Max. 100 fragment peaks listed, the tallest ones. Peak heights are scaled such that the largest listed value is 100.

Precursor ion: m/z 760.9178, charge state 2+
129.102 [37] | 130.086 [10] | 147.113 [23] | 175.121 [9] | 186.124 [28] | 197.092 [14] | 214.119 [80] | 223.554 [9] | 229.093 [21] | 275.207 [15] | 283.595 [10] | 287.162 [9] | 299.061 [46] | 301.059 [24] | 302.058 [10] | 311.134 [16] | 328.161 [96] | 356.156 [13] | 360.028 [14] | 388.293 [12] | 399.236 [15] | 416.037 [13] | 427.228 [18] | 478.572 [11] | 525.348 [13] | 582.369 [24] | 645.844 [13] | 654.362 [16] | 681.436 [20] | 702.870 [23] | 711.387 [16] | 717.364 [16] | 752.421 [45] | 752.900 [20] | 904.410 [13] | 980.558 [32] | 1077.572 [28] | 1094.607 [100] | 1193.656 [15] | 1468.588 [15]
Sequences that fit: {"VNNVNGNQVGHLKK": 0.99}
Molecular formula: C64H109N23O20 | Theoretical neutral mass: 1519.8219 Da | Bond coverage: 11 of 13 | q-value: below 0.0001 | Protein's organism: Homo sapiens | Residues whose order the peaks leave open: G6-Q8
Marked peaks:
* 129.102 = y1-18
* 130.086 = y1-17
* 147.113 = y1
* 186.124 = a2
* 197.092 = b2-17
* 214.119 = b2
* 229.093 = int NN
* 275.207 = y2
* 311.134 = b3-17
* 328.161 = b3
* 388.293 = y3
* 399.236 = a4
* 427.228 = b4
* 525.348 = y4
* 582.369 = y5
* 645.844 = y12-17^2
* 654.362 = y12^2
* 681.436 = y6
* 702.870 = y13-17^2
* 711.387 = y13^2
* 980.558 = y9
* 1077.572 = y10-17
* 1094.607 = y10
* 1193.656 = y11

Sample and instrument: Organisms in this study: Homo sapiens and Mus musculus. Protease: trypsin. Data were collected on Q Exactive.